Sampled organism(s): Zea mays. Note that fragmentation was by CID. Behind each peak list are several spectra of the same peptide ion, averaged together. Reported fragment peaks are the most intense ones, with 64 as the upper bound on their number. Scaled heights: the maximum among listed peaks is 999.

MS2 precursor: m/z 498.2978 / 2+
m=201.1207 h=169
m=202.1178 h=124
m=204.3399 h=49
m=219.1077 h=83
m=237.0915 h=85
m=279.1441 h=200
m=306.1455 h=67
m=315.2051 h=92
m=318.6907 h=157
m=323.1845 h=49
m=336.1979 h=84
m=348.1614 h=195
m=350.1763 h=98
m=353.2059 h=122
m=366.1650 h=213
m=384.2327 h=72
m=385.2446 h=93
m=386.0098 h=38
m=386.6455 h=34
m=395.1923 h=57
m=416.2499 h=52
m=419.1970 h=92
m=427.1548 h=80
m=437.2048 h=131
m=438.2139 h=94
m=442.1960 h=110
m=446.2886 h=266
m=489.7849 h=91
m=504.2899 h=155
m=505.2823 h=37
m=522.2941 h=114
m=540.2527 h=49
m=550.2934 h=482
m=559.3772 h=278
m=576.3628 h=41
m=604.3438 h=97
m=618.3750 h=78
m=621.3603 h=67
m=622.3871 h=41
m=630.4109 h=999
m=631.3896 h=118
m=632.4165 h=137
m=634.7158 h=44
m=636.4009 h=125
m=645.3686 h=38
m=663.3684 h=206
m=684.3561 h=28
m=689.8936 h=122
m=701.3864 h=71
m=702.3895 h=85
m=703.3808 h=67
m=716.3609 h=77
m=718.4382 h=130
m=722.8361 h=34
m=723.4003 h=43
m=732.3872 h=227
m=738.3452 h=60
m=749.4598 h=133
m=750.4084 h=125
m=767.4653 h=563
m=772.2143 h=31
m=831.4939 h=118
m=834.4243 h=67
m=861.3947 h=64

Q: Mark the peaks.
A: 446.2886 -> y4; 559.3772 -> y5; 630.4109 -> y6; 767.4653 -> y7; 384.2327 -> y7 2+; 366.1650 -> b3; 437.2048 -> b4; 219.1077 -> b4 2+; 550.2934 -> b5; 663.3684 -> b6; 750.4084 -> b7; 315.2051 -> y3-H2O; 749.4598 -> y7-H2O; 348.1614 -> b3-H2O; 419.1970 -> b4-H2O; 645.3686 -> b6-H2O; 323.1845 -> b6-H2O 2+; 732.3872 -> b7-H2O; 201.1207 -> a2; 522.2941 -> a5; 489.7849 -> p-NH3 2+; 385.2446 -> internal ALLS

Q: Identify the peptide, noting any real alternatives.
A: DIHALLSVK
Conf.: near certain

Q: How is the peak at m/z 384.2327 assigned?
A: m/z 384.2327: y7 2+, the last 7 residues (HALLSVK), charge 2+.